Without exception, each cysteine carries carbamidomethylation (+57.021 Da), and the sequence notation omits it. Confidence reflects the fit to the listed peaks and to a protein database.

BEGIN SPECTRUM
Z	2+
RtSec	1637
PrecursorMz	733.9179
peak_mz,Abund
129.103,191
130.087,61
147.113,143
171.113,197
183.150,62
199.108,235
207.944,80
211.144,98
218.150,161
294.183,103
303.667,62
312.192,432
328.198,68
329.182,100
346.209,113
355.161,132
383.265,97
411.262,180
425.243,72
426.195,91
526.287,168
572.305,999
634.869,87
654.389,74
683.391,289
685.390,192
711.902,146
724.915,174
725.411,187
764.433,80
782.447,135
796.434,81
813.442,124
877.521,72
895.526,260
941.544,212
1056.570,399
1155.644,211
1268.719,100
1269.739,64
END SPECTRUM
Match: TPLVDKQIPEQAK
Confidence: 99%
Competing matches: n/a
Modifications: none; Precursor error: +4.9 ppm; Precursor neutral mass: 1465.821 Da; Order not shown by the fragments: P9-E10
Ion assignments:
129.103: y1-H2O
130.087: y1-NH3
147.113: y1
171.113: a2
183.150: int. PL-CO
199.108: b2
211.144: int. PL
218.150: y2
294.183: b3-H2O
312.192: b3
328.198: y3-H2O
329.182: y3-NH3
346.209: y3
355.161: int. PEQ
383.265: a4
411.262: b4
425.243: int. PLVD
526.287: b5
572.305: y5
634.869: y11++
654.389: b6
683.391: y12++
685.390: y6
724.915: parent-H2O++
725.411: parent-H2O++ 13C
764.433: b7-H2O
782.447: b7
813.442: y7
877.521: b8-H2O
895.526: b8
941.544: y8
1056.570: y9
1155.644: y10
1268.719: y11

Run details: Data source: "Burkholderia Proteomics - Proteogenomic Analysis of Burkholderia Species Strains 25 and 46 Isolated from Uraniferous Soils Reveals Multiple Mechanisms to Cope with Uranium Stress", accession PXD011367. Organism of origin: Burkholderia sp. H5.7(2011). Conditions of this sample: strain: SRS-46; genome: SAMN08567954; material: cells; treatment: uranyl nitrate; dose: 1000 µM uranium; time: 1 day; medium: 4 M medium with 0.04% yeast extract. Proteolytic enzyme: trypsin. Measurements were performed with Q Exactive as the instrument.